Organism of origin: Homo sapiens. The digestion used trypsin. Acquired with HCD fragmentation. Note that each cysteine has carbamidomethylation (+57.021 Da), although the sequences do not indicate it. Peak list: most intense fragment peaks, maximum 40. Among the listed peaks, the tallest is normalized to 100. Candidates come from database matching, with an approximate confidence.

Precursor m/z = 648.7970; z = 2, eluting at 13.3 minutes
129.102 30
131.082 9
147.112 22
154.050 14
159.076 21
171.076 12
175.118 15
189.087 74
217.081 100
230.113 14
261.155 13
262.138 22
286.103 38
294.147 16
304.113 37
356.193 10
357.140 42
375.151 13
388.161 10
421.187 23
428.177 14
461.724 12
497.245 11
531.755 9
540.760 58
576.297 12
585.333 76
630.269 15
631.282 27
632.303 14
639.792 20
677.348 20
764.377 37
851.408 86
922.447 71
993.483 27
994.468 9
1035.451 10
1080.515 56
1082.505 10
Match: SESAASSTGKEDK
Estimated confidence: 0.99
Other possibilities: none
Calculated mass: 1295.5841 Da | Precursor mass error: -3.6 ppm | Backbone bonds with an ion: 9 of 12 | Organism: Homo sapiens
Fragment annotation: 147.11 y1 | 262.14 y2 | 576.30 y5 | 677.35 y6 | 764.38 y7 | 851.41 y8 | 922.45 y9 | 461.72 y9++ | 993.48 y10 | 497.25 y10++ | 1080.52 y11 | 540.76 y11++ | 217.08 b2 | 304.11 b3 | 375.15 b4 | 1035.45 b11 | 129.10 y1-H2O | 531.76 y11-H2O++ | 286.10 b3-H2O | 357.14 b4-H2O | 428.18 b5-H2O | 189.09 a2 | 639.79 prec-H2O++ | 131.08 internal-SA-CO | 159.08 internal-SA | 230.11 internal-SAA